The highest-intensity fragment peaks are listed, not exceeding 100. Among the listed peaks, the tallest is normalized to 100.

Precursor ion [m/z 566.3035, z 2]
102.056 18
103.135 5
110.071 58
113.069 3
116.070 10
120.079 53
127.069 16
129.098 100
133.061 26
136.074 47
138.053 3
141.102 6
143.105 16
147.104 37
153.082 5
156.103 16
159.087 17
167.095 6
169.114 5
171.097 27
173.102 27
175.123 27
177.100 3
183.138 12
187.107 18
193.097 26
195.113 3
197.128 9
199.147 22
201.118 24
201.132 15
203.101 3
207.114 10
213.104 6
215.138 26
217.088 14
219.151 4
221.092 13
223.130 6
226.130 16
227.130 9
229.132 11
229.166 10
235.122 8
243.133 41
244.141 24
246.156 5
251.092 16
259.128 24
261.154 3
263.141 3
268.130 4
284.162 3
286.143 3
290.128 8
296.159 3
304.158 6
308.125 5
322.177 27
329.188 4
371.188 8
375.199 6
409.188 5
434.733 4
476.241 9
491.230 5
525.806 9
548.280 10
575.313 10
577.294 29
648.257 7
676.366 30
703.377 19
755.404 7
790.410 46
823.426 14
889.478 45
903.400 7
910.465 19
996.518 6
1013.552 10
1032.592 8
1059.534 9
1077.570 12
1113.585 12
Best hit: IEVSGASIEAR
How sure: almost certain, 99%
Formula: C47H82N14O18 | Theoretical neutral mass: 1130.5932 Da | Error: -0.6 ppm | Intensity explained: 17% | Bonds covered: 6 of 10 | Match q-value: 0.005 | Order not shown by the fragments: I1-E2, G5-A6, S7-I8, A10-R11
Peak labels: 102.056 -> E immonium, 215.138 -> a2, 229.132 -> y2-NH3, 243.133 -> b2, 246.156 -> y2, 375.199 -> y3, 575.313 -> y5, 703.377 -> y7, 790.410 -> y8, 889.478 -> y9

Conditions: Protease used: trypsin.